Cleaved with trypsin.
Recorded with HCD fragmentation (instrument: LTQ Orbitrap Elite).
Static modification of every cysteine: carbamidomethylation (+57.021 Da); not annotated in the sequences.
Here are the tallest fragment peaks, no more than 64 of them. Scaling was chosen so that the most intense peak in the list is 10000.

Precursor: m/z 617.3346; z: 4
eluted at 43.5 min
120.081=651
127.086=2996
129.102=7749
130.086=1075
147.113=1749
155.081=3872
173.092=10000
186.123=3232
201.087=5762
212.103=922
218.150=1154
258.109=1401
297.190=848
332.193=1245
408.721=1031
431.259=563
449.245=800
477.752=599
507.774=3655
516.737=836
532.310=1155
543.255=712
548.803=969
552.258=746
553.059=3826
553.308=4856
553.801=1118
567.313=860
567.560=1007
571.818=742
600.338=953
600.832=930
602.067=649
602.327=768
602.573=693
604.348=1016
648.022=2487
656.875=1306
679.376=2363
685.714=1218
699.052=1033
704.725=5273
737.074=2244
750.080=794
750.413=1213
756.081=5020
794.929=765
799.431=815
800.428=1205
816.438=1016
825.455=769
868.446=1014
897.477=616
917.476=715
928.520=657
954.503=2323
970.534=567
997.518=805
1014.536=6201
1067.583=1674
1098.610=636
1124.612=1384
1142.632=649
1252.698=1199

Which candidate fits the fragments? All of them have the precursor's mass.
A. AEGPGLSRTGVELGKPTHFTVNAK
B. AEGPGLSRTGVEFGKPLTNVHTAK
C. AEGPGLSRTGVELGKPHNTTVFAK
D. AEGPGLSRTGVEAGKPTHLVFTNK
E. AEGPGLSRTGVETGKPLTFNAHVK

Which one? A, AEGPGLSRTGVELGKPTHFTVNAK.

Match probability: 99%
Marked peaks: y1 147.11; y2 218.15; y3 332.19; y4 431.26; y5 532.31; y6 679.38; y7 816.44; y7 2+ 408.72; y8 917.48; y9 1014.54; y9 2+ 507.77; y10 1142.63; y10 2+ 571.82; y12 2+ 656.88; y15 2+ 799.43; y18 3+ 648.02; y19 3+ 685.71; y20 3+ 704.73; y21 3+ 737.07; y21 4+ 553.06; y22 3+ 756.08; y22 4+ 567.31; b2 201.09; b3 258.11; y1-H2O 129.10; y1-NH3 130.09; y9-NH3 997.52; y10-H2O 1124.61; a2 173.09; internal-GP-CO 127.09; internal-GP 155.08; internal-GK 186.12; internal-GPG 212.10; Imm-F 120.08; y21 4+ isotope 553.31; y22 4+ isotope 567.56